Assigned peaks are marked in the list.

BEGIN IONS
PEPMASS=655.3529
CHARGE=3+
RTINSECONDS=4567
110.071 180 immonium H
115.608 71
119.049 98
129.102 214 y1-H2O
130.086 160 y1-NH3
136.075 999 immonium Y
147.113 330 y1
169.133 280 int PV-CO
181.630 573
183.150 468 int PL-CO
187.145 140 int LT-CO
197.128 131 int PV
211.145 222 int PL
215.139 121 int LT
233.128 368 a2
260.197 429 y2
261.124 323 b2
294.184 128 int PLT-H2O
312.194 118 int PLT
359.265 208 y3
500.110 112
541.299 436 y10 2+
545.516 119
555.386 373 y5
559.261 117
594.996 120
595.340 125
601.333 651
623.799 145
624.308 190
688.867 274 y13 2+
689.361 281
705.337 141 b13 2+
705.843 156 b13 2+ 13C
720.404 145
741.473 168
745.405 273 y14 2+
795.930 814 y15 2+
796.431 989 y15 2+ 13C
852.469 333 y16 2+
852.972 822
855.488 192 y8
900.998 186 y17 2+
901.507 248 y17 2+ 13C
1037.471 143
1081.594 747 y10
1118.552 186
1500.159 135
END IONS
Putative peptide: YPLTLGTHPEDGQPVVLK
P(correct): 0.99
PTMs: none | Elemental formula: C90H142N22O27 | Matched intensity: 70% | Observed mass: 1963.037 Da | Order not fixed by the main ion series: G6-H8, P9-E10, D11-Q13, P14-V15

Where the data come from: The specimen is from Arabidopsis thaliana. The protease here was trypsin. How were the spectra acquired? On Orbitrap Fusion, using HCD.